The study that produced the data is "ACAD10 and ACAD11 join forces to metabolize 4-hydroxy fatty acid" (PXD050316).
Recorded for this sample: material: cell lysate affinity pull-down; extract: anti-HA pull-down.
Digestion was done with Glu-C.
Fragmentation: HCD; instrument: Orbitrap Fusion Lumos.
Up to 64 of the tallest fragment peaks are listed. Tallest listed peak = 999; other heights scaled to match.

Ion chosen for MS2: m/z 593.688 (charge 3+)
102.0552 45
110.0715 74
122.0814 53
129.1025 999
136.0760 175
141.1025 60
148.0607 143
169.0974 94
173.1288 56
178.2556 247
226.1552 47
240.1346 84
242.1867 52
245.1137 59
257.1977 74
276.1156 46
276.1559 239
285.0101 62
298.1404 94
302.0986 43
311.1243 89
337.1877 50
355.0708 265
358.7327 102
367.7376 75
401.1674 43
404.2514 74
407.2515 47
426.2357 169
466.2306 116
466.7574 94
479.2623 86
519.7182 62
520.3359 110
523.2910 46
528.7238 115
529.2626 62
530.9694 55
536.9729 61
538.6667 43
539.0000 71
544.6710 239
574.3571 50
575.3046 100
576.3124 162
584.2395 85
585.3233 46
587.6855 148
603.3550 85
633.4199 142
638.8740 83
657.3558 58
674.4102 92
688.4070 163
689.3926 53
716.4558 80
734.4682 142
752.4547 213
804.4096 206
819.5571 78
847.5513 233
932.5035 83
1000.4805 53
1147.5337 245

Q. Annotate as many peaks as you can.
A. 148.0607 -> y1; 276.1559 -> y2; 404.2514 -> y3; 574.3571 -> y5; 804.4096 -> y7; 932.5035 -> y8; 466.7574 -> y8²⁺; 407.2515 -> b3; 520.3359 -> b4; 633.4199 -> b5; 734.4682 -> b6; 367.7376 -> b6²⁺; 847.5513 -> b7; 603.3550 -> b10²⁺; 638.8740 -> b11²⁺; 688.4070 -> b12²⁺; 752.4547 -> b13²⁺; 716.4558 -> b6-H2O; 358.7327 -> b6-H2O²⁺; 819.5571 -> a7; 587.6855 -> parent-H2O³⁺; 302.0986 -> DDA internal; 401.1674 -> DDAV internal; 102.0552 -> imm(E); 110.0715 -> imm(H)

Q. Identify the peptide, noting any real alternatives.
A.
#1 IRHLLTLKDDAVKKE: confident, 99%

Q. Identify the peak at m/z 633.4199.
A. m/z 633.4199 is assigned as b5, that is, the first 5 residues (IRHLL), charge 1+.

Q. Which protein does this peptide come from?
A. Something about silencing protein 10 (UTP3, Q9NQZ2), residues 322 to 336.

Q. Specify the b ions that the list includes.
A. b3, b4, b5, b6, b7, b10, b11, b12 and b13.